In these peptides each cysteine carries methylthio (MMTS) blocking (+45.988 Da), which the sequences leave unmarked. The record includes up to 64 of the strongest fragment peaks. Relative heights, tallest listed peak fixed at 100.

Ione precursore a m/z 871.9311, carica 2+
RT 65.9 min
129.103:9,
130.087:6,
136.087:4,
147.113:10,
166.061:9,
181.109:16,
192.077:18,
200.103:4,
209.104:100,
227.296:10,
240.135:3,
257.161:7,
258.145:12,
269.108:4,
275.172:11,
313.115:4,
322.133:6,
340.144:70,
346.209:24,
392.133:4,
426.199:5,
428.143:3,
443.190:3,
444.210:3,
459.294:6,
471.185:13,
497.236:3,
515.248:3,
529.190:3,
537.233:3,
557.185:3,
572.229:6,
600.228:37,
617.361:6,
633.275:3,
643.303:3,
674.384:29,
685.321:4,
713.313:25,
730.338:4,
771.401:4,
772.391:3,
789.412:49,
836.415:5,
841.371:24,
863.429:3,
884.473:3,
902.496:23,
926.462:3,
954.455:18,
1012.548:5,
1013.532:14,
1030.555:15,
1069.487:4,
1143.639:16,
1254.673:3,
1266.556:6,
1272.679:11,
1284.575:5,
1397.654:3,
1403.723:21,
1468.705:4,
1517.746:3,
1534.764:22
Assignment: AHMMEIQIN[Deamidated]GGTIAQK - firm, 99%
Formula: C73H123N21O24S2 | Theoretical neutral mass: 1741.8491 Da | Precursor mass error: -0.8 ppm | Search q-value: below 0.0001 | Measured neutral mass: 1741.848 Da
What each peak is:
- 129.103: y1-H2O
- 130.087: y1-NH3
- 147.113: y1
- 181.109: a2
- 200.103: int AQ
- 209.104: b2
- 257.161: y2-H2O
- 258.145: y2-NH3
- 269.108: int HM
- 275.172: y2
- 322.133: b3-H2O
- 340.144: b3
- 346.209: y3
- 392.133: int MME
- 443.190: a4
- 459.294: y4
- 471.185: b4
- 529.190: int HMME
- 572.229: a5
- 600.228: b5
- 617.361: y6
- 674.384: y7
- 685.321: a6
- 713.313: b6
- 771.401: y8-H2O
- 772.391: y8-NH3
- 789.412: y8
- 836.415: y15++
- 841.371: b7
- 902.496: y9
- 926.462: a8
- 954.455: b8
- 1012.548: y10-H2O
- 1013.532: y10-NH3
- 1030.555: y10
- 1069.487: b9
- 1143.639: y11
- 1254.673: y12-H2O
- 1266.556: b12-H2O
- 1272.679: y12
- 1284.575: b12
- 1397.654: b13
- 1403.723: y13
- 1468.705: b14
- 1517.746: y14-NH3
- 1534.764: y14

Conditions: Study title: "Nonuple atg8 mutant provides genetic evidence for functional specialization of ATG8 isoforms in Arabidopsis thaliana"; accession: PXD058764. The specimen is from Arabidopsis thaliana. The protease used was trypsin. The spectra come from Orbitrap Exploris 480, and fragmentation was by HCD.